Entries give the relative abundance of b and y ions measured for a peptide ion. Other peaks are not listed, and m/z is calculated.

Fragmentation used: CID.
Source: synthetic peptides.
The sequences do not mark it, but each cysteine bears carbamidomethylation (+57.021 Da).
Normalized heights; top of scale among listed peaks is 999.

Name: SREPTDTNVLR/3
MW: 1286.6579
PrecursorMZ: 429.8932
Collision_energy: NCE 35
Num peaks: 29
175.119 129 y1
187.095 22 b3++
194.139 15 y3++
235.622 138 b4++
244.140 92 b2
251.161 82 y4++
286.145 315 b5++
288.203 958 y2
301.685 358 y5++
343.659 373 b6++
359.198 238 y6++
373.183 107 b3
387.271 685 y3
394.183 999 b7++
409.722 281 y7++
451.204 481 b8++
458.248 35 y8++
470.236 64 b4
500.738 687 b9++
501.314 986 y4
522.770 106 y9++
557.280 185 b10++
571.283 280 b5
602.362 242 y5
686.310 240 b6
717.389 195 y6
787.358 69 b7
901.401 31 b8
1000.469 2 b9

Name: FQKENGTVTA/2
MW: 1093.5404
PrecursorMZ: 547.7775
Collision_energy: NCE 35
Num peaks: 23
191.103 507 y2
276.134 421 b2
290.171 97 y3
324.161 9 b5++
352.672 63 b6++
391.219 32 y4
403.196 34 b7++
404.229 78 b3
410.214 537 y8++
448.240 66 y5
452.730 106 b8++
474.243 65 y9++
503.254 928 b9++
533.272 180 b4
562.283 53 y6
647.315 80 b5
691.326 71 y7
704.336 63 b6
805.384 227 b7
819.421 892 y8
904.452 999 b8
947.479 17 y9
1005.500 13 b9

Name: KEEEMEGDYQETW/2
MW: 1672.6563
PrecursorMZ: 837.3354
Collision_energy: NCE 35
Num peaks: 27
258.145 16 b2
306.145 238 y2
387.187 33 b3
417.171 46 b7++
435.187 47 y3
474.684 3 b8++
516.230 80 b4
556.216 8 b9++
563.246 95 y4
620.245 38 b10++
647.271 221 b5
684.767 180 b11++
726.309 575 y5
735.290 999 b12++
776.313 460 b6
841.336 5 y6
898.358 242 y7
948.362 287 b8
1027.400 190 y8
1111.425 301 b9
1158.441 125 y9
1239.483 333 b10
1287.483 49 y10
1368.526 612 b11
1416.526 21 y11
1469.574 316 b12
1545.569 6 y12

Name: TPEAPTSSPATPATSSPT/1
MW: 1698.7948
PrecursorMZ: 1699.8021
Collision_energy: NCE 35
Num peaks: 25
492.230 5 y5
496.240 13 b5
563.267 17 y6
597.288 10 b6
660.320 481 y7
684.320 13 b7
761.368 96 y8
771.352 123 b8
832.405 19 y9
868.405 17 b9
929.457 999 y10
939.442 189 b10
1016.490 208 y11
1040.490 612 b11
1103.521 58 y12
1137.542 48 b12
1204.569 28 y13
1208.579 188 b13
1301.622 648 y14
1309.627 108 b14
1372.659 271 y15
1396.659 77 b15
1483.691 268 b16
1501.702 47 y16
1598.754 23 y17

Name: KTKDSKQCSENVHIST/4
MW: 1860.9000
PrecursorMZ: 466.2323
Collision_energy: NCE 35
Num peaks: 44
207.098 28 y2
229.124 2 y4++
230.138 2 b6+++
230.150 2 b2
237.140 7 b4++
272.824 1 b7+++
278.658 2 y5++
320.182 5 y3
326.168 3 b8+++
335.680 16 y6++
344.703 5 b6++
355.178 12 b9+++
358.245 2 b3
398.192 97 b10+++
400.201 11 y7++
408.732 5 b7++
434.875 9 y11+++
436.207 9 b11+++
443.717 5 y8++
457.241 999 y4
469.230 1 b12+++
473.272 14 b4
488.748 5 b8++
502.228 3 y13+++
514.916 232 b13+++
523.732 9 y9++
532.264 13 b9++
552.611 200 b14+++
556.309 27 y5
560.304 5 b5
578.609 39 y15+++
581.621 573 b15+++
587.761 64 y10++
596.785 28 b10++
653.806 21 b11++
670.352 81 y6
688.399 3 b6
695.325 10 y12++
703.341 34 b12++
752.838 2 y13++
771.870 54 b13++
799.394 11 y7
816.886 2 y14++
886.427 2 y8

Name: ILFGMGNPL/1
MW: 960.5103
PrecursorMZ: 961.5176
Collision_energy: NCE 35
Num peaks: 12
343.198 18 y3
374.244 5 b3
400.219 15 y4
431.265 11 b4
531.260 51 y5
562.306 113 b5
588.281 260 y6
619.327 121 b6
733.370 999 b7
735.349 504 y7
830.423 217 b8
848.433 36 y8

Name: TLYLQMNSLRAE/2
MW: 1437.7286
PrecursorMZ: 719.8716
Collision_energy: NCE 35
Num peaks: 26
215.139 33 b2
219.098 73 y2
345.182 37 y6++
375.199 376 y3
378.202 184 b3
474.732 96 y8++
488.283 119 y4
491.286 114 b4
531.274 16 y9++
575.315 216 y5
610.826 886 b10++
612.806 360 y10++
619.345 91 b5
646.345 999 b11++
669.348 153 y11++
689.358 489 y6
750.385 69 b6
820.398 184 y7
864.428 135 b7
948.457 270 y8
951.460 33 b8
1061.541 208 y9
1064.544 107 b9
1220.646 260 b10
1224.604 91 y10
1291.683 22 b11

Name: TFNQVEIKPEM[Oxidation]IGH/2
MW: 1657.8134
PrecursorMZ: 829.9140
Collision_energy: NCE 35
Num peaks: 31
249.123 19 b2
326.182 54 y3
363.166 32 b3
414.208 2 y7++
473.218 96 y4
491.225 130 b4
529.287 18 b9++
535.271 6 y9++
584.805 82 y10++
590.293 182 b5
602.260 58 y5
648.834 69 y11++
667.326 61 b11++
699.313 999 y6
705.856 528 y12++
719.336 154 b6
752.379 19 b13++
779.390 78 y13++
827.408 1 y7
832.420 69 b7
940.492 498 y8
960.515 51 b8
1057.568 14 b9
1069.535 812 y9
1168.603 364 y10
1186.610 64 b10
1296.662 39 y11
1333.646 43 b11
1410.705 37 y12
1446.730 172 b12
1503.751 216 b13

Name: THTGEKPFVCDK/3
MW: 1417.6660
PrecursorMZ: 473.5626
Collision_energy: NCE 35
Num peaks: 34
131.574 1 y2++
147.113 16 y1
199.095 1 b4++
211.589 9 y3++
239.114 295 b2
261.123 2 y4++
262.140 9 y2
327.664 4 b6++
340.162 42 b3
376.190 11 b7++
383.184 5 y6++
397.183 5 b4
422.170 30 y3
447.231 190 y7++
449.725 16 b8++
499.259 8 b9++
511.752 6 y8++
521.239 62 y4
526.226 49 b5
540.263 192 y9++
579.274 9 b10++
590.787 999 y10++
636.788 145 b11++
654.321 58 b6
659.316 10 y11++
668.307 57 y5
751.373 1 b7
765.360 188 y6
893.455 10 y7
898.442 1 b8
997.510 2 b9
1022.498 1 y8
1079.519 1 y9
1157.541 1 b10

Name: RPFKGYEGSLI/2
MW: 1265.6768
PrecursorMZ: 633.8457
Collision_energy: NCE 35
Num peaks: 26
245.186 82 y2
254.161 247 b2
332.218 13 y3
375.208 27 b6++
389.239 39 y4
401.230 171 b3
433.735 16 y8++
439.730 94 b7++
468.240 141 b8++
507.269 12 y9++
511.756 239 b9++
518.282 38 y5
529.325 232 b4
555.795 23 y10++
568.298 999 b10++
586.346 83 b5
681.345 16 y6
738.367 23 y7
749.409 191 b6
866.462 41 y8
878.452 297 b7
935.473 107 b8
1013.530 53 y9
1022.505 117 b9
1110.583 53 y10
1135.589 55 b10

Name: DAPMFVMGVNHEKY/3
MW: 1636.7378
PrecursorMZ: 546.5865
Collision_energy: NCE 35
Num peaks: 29
182.081 14 y1
187.071 36 b2
284.124 6 b3
288.642 1 y4++
310.176 7 y2
345.664 3 y5++
395.198 4 y6++
415.165 6 b4
423.709 15 y7++
439.219 10 y3
489.229 31 y8++
538.763 26 y9++
562.233 6 b5
576.278 1 y4
600.270 1 b11++
612.298 98 y10++
661.301 3 b6
677.818 122 y11++
690.321 4 y5
726.344 999 y12++
728.839 16 b13++
761.863 1 y13++
789.389 1 y6
792.342 6 b7
846.410 1 y7
849.363 1 b8
948.432 1 b9
977.451 1 y8
1328.576 1 b12